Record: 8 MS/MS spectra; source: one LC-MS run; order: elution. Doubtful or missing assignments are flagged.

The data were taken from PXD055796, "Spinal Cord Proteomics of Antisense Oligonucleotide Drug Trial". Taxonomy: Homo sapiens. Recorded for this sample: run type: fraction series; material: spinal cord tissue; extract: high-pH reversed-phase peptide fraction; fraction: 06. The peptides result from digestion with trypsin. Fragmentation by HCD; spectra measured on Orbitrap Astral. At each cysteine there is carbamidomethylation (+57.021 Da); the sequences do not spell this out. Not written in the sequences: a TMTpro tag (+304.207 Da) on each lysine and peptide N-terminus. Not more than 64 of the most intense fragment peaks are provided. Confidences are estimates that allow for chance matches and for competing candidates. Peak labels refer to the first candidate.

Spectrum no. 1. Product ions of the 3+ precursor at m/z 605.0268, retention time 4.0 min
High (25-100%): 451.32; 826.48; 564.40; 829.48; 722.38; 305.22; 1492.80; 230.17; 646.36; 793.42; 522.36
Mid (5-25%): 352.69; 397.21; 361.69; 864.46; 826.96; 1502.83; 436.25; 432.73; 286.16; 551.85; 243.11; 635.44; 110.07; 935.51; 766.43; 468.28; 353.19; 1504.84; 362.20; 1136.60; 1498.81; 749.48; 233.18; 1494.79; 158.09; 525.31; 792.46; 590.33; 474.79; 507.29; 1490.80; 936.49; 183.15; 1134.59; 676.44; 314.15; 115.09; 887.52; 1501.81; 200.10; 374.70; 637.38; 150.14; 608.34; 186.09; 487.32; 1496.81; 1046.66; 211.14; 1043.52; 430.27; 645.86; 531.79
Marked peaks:
  451.32 y1
  522.36 y2
  637.38 y3
  766.43 y4
  468.28 b1
  646.36 b5++
  305.22 intact tag
Best hit: YKFEDAK, probable, 90%
Modified residues: only the fixed ones
Precursor error: -1.0 ppm
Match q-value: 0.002
Protein match: Ankyrin-3 (ANK3, Q12955)
Order taken from the database: K2-F3
Probably co-isolated: MATNAAAQNAIK, 3+, precursor 604.68. Ions: b2 507.29, y2 564.40, b3 608.34, y3 635.44, b4 722.38, y4 749.48, b5 793.42, b6 864.46

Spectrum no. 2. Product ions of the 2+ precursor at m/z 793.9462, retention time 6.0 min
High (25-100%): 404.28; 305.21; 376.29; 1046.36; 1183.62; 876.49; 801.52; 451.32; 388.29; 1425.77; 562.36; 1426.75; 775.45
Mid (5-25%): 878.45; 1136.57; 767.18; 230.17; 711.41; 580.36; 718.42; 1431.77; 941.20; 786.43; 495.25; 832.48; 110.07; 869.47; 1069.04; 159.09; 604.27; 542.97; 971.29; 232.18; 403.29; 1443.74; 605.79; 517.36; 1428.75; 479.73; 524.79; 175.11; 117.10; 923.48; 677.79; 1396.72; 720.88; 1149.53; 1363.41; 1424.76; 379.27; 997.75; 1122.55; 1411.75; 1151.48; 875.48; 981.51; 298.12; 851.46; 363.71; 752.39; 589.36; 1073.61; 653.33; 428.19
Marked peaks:
  451.32 y1
  580.36 y2
  711.41 y3
  869.47 y5
  1183.62 y7
  404.28 b1
  718.42 b3
  775.45 b4
  876.49 b5
  1136.57 b7
  851.46 y5-H2O
  376.29 a1
  562.36 a2
  305.21 intact tag
Best hit: VWQGTMEK, likely, 80%

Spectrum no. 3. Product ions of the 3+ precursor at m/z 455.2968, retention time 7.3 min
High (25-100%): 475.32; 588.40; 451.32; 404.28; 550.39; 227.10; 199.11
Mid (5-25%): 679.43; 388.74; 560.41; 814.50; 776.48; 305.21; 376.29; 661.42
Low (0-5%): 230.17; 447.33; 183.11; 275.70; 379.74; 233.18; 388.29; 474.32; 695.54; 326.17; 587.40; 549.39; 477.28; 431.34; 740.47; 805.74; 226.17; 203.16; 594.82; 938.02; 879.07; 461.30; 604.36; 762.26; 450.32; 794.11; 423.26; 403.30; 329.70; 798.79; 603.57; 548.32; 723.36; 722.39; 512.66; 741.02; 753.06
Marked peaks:
  451.32 y1
  226.17 y1++
  550.39 y2
  275.70 y2++
  679.43 y3
  776.48 y4
  388.74 y4++
  404.28 b1
  475.32 b2
  588.40 b3
  814.50 b5
  661.42 y3-H2O
  379.74 y4-H2O++
  376.29 a1
  447.33 a2
  560.41 a3
  199.11 int. PE-CO
  227.10 int. PE
  326.17 int. PEV
  305.21 intact tag
Best hit: VAIPEVK, probable, 90%
Modified residues: only the fixed ones
Precursor error: -3.4 ppm
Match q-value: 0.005
Protein match: Serine/threonine-protein kinase WNK1 (WNK1, Q9H4A3)
Order taken from the database: none

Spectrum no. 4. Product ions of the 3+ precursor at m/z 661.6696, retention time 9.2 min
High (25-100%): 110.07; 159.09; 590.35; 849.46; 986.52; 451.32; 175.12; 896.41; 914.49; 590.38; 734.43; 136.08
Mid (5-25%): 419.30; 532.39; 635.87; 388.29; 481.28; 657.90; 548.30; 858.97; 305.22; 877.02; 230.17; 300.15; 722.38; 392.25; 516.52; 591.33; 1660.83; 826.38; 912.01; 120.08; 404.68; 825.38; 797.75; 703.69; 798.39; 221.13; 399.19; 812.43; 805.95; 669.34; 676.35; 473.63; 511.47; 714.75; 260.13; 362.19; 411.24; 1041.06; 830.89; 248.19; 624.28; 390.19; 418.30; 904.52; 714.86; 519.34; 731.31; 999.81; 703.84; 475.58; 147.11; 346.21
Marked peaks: nothing assigned
Best hit: no confident match

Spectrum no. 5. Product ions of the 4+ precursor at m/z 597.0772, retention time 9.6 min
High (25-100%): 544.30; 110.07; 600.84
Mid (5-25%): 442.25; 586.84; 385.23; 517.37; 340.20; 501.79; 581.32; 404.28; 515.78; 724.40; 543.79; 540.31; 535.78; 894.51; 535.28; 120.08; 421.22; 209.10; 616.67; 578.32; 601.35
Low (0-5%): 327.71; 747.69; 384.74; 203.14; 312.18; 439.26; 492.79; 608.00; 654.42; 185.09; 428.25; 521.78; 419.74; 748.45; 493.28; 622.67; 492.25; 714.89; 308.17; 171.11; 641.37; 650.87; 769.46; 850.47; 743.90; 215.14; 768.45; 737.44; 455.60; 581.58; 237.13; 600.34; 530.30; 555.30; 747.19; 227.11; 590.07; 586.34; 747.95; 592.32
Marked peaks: nothing assigned
Best hit: not identified

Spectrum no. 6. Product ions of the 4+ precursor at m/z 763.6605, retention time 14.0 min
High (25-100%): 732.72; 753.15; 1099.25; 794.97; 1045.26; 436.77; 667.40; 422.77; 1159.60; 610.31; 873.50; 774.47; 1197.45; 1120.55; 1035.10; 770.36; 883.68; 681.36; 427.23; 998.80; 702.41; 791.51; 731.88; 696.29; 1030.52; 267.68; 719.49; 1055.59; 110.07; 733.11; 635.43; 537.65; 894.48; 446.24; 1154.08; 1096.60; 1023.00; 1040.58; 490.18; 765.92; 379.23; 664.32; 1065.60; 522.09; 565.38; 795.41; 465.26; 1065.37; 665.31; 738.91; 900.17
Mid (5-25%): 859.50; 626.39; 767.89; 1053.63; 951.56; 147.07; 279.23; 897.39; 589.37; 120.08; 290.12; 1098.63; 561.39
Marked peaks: nothing assigned
Best hit: unassigned

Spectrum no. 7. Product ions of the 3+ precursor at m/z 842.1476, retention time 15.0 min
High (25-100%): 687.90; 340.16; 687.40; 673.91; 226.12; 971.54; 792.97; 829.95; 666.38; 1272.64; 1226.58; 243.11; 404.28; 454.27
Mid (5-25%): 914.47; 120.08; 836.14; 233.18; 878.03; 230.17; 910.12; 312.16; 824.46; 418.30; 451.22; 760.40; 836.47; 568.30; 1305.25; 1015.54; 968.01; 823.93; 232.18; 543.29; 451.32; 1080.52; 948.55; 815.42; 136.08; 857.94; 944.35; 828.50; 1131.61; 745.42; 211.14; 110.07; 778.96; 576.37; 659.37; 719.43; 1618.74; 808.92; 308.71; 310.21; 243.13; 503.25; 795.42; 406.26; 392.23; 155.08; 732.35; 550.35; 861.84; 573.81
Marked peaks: nothing assigned
Best hit: no reliable match

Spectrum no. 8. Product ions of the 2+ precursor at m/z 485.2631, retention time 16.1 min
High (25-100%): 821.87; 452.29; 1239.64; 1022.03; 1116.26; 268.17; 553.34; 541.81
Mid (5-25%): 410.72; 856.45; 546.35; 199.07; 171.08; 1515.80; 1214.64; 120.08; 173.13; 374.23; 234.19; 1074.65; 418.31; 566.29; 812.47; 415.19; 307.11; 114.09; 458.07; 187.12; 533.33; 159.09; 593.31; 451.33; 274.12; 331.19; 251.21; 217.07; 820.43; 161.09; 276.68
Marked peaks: nothing assigned
Best hit: no peptide assigned